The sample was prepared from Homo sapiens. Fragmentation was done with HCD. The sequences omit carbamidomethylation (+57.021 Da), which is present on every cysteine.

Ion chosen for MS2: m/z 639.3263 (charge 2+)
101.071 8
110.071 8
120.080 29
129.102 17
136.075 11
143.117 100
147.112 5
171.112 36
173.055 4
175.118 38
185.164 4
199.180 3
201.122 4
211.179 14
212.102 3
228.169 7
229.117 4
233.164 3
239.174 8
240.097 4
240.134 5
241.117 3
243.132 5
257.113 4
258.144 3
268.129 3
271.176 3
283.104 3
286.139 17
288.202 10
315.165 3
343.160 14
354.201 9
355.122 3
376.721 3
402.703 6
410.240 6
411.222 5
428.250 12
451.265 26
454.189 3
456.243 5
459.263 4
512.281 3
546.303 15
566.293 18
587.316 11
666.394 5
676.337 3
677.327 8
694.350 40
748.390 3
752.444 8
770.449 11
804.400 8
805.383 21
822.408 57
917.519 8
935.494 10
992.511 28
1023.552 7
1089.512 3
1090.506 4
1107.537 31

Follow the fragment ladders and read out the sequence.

The precursor sits at m/z 639.3263 with charge 2+, so the neutral mass is 1276.638 Da.

y series, read from the C-terminus, beginning at water plus a proton (19.018):
y1 175.118: +156.100 = R
y2 288.202: +113.084 = L/I
y3 451.265: +163.063 = Y
y4 566.293: +115.028 = D
y5 694.350: +128.057 = Q
y6 822.408: +128.058 = Q
y7 935.494: +113.086 = L/I
y8 992.511: +57.017 = G
y9 1107.537: +115.026 = D
MH+ exceeds the last y ion by 170.11, corresponding to a mass that would fit A + V, or G + L/I

b series, N-terminal residue first, counted from a proton (1.007):
b2 171.112: +170.105 = a mass that would fit A + V, or G + L/I
b3 286.139: +115.027 = D
b4 343.160: +57.021 = G
b5 456.243: +113.083 = L/I

From these steps alone: <170.105>DGLQQDYLR. Leu and Ile weigh the same, so both are written L.

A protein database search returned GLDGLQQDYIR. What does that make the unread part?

170.105 Da is GL, whose residues add up to 170.106.
The whole peptide comes to 1276.641 Da, against 1276.638 measured.

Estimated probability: 99%
Peak identities:
175.12 y1
288.20 y2
451.27 y3
566.29 y4
694.35 y5
822.41 y6
935.49 y7
992.51 y8
1107.54 y9
171.11 b2
286.14 b3
343.16 b4
456.24 b5
271.18 y2-17
676.34 y5-18
677.33 y5-17
804.40 y6-18
805.38 y6-17
402.70 y6-18^2+
1090.51 y9-17
268.13 b3-18
143.12 a2
258.14 a3
315.17 a4
428.25 a5
173.06 int DG
201.12 int LD-28
229.12 int LD
101.07 Imm-Q
136.08 Imm-Y